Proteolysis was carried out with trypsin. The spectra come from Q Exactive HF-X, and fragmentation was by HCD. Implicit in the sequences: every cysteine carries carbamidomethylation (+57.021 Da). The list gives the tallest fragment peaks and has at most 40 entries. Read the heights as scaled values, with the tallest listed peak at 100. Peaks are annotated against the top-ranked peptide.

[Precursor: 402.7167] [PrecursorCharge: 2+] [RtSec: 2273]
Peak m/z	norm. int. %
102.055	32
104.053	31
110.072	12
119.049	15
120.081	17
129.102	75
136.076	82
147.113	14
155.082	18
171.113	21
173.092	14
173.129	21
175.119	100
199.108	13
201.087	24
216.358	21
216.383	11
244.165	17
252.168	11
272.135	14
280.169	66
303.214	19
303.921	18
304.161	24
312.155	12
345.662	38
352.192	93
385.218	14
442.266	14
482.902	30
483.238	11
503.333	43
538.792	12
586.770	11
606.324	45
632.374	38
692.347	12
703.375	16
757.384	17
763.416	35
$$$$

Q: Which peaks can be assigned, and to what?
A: 120.08 is imm F, 129.10 is y1-H2O, 147.11 is y1, 171.11 is a2, 199.11 is b2, 244.17 is y2, 352.19 is y7++, 606.32 is y6, 703.38 is y7

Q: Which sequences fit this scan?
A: TPGFASPK
Posterior probability: 99%
Competing matches: none
Likely co-fragmented peptide: KAEIMESIKR, charge 3, m/z 402.23; its peaks: 175.12 is y1, 303.21 is y2, 442.27 is b4, 503.33 is y4, 632.37 is y5, 763.42 is y6